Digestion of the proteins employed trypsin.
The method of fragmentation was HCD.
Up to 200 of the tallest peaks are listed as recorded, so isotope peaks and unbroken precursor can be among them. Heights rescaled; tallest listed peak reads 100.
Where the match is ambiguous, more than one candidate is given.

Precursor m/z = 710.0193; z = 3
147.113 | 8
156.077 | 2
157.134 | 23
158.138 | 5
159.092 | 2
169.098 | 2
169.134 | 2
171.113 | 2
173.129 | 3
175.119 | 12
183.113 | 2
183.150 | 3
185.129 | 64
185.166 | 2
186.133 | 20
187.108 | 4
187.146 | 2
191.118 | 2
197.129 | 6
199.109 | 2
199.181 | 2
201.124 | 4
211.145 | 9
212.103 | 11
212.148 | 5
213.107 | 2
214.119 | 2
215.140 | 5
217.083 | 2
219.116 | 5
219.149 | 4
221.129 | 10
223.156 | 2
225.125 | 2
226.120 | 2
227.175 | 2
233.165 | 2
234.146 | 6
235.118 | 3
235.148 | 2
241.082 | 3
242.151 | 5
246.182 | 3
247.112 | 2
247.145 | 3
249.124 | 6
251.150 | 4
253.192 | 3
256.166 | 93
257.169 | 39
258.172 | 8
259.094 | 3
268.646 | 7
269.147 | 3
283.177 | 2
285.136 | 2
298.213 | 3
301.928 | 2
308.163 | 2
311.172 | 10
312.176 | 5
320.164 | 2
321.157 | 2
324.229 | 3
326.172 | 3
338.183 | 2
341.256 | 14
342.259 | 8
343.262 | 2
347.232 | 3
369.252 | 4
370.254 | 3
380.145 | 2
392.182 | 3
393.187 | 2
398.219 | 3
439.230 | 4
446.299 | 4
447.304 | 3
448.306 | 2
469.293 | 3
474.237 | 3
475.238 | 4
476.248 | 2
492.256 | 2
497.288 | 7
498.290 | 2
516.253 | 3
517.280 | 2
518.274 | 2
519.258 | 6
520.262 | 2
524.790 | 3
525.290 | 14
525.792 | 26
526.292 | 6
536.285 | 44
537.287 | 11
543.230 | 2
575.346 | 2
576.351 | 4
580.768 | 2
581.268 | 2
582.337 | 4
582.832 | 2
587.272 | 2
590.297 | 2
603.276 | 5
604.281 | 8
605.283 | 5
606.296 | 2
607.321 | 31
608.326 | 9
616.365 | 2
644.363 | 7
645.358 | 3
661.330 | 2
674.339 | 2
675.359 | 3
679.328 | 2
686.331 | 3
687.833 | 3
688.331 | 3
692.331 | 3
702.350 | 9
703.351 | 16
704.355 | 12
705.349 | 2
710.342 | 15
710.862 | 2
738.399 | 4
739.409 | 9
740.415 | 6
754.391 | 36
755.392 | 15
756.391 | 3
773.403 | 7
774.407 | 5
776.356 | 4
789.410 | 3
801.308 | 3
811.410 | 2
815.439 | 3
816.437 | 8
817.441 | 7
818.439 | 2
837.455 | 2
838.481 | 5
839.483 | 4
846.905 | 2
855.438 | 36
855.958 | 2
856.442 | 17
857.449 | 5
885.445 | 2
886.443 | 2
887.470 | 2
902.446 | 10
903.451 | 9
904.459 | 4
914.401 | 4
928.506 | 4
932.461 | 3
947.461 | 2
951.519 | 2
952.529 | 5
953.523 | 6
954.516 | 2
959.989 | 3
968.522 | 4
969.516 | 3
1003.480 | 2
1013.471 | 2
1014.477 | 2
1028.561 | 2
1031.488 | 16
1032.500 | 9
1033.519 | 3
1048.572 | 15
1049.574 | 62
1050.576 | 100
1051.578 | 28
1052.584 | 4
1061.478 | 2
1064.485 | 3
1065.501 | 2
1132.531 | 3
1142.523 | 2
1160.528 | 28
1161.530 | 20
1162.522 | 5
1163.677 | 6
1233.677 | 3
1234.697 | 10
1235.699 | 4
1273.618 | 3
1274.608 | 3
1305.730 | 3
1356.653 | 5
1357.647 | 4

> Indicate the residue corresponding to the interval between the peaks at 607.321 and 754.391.
Subtraction gives 147.070, which matches the residue mass of phenylalanine (F) (147.068).

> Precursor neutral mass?
2127.036 Da, calculated as (m/z − 1.00728) × 3.

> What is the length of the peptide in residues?
17 amino acid residues.

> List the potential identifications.
VFLHFEEEEITFAPTYR (confidence 0.99)

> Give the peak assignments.
175.119 → y1
219.149 → a2
247.145 → b2
268.646 → y4²⁺
269.147 → y4²⁺ iso1
320.164 → int TFA
321.157 → y2-NH3
338.183 → y2
398.219 → int FLH
439.230 → y3
469.293 → a4
476.248 → y8-NH3²⁺
497.288 → b4
498.290 → b4 iso1
518.274 → y4-H2O
519.258 → y4-NH3
520.262 → y4-NH3 iso1
536.285 → y4
537.287 → y4 iso1
580.768 → b9²⁺
581.268 → b9²⁺ iso1
590.297 → y5-NH3
607.321 → y5
608.326 → y5 iso1
616.365 → a5
644.363 → b5
687.833 → b11²⁺
688.331 → b11²⁺ iso1
754.391 → y6
755.392 → y6 iso1
756.391 → y6 iso2
773.403 → b6
774.407 → b6 iso1
855.438 → y7
856.442 → y7 iso1
857.449 → y7 iso2
902.446 → b7
903.451 → b7 iso1
904.459 → b7 iso2
932.461 → y15-H2O²⁺
968.522 → y8
1013.471 → b8-H2O
1014.477 → b8-H2O iso1
1031.488 → b8
1032.500 → b8 iso1
1132.531 → a9
1142.523 → b9-H2O
1160.528 → b9
1161.530 → b9 iso1
1273.618 → b10
1356.653 → b11-H2O
1357.647 → b11-H2O iso1
Another precursor seems to contribute: LAALPNVYEVISK (2+), giving y1 147.113, b2 185.129, y2 234.146, b3 256.166, y3 347.232, b4 369.252, y4 446.299, y5 575.346, y8 951.519, y9 1048.572